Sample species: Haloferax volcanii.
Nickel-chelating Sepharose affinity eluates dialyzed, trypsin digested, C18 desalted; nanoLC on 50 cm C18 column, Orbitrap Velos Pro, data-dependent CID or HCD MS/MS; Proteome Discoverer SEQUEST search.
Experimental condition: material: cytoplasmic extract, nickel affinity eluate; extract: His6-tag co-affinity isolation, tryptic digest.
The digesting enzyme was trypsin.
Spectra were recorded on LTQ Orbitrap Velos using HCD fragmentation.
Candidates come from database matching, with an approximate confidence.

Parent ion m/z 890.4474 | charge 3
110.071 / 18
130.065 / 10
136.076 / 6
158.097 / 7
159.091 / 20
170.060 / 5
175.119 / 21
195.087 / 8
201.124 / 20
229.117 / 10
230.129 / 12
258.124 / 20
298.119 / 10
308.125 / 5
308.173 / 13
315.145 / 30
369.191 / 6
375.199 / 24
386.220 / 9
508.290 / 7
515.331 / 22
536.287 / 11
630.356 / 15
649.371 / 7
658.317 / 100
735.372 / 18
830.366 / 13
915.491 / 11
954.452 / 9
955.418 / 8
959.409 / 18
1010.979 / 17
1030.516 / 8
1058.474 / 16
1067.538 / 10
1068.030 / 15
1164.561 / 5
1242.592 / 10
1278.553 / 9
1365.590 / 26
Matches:
* DILGHLLEHGDARPDDVADDIGVAR (0.99)
Chemical formula: C113H181N35O40
Mass error: -0.1 ppm
Bond coverage: 12 of 24
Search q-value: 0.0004
Protein match: Winged helix-turn-helix transcriptional regulator (FQA18_15905, A0A558G7F8)
Protein positions: 81-105
Organism: Haloferax volcanii
Precursor neutral mass: 2668.320 Da
Stretches of unproven order: D1-I2, G4-H5, E8-D11, A12-R13, P14-D15, V17-D19, I21-A24
Fragment matches: 110.071 -> Imm-H; 175.119 -> y1; 201.124 -> a2; 229.117 -> b2; 308.173 -> int LGH; 369.191 -> int RPD; 508.290 -> a5; 515.331 -> y5; 536.287 -> b5; 630.356 -> y6; 649.371 -> b6; 735.372 -> y14^2; 915.491 -> y9; 954.452 -> y18^2; 1010.979 -> y19^2; 1030.516 -> y10; 1067.538 -> y20^2; 1164.561 -> y22^2; 1242.592 -> y12
Another precursor seems to contribute: WAGVSGYVEGDPADAER/2 at m/z 889.90, with 258.124 -> b2; 315.145 -> b3; 375.199 -> y3; 658.317 -> y6; 830.366 -> y8; 959.409 -> y9; 1058.474 -> y10; 1278.553 -> y12; 1365.590 -> y13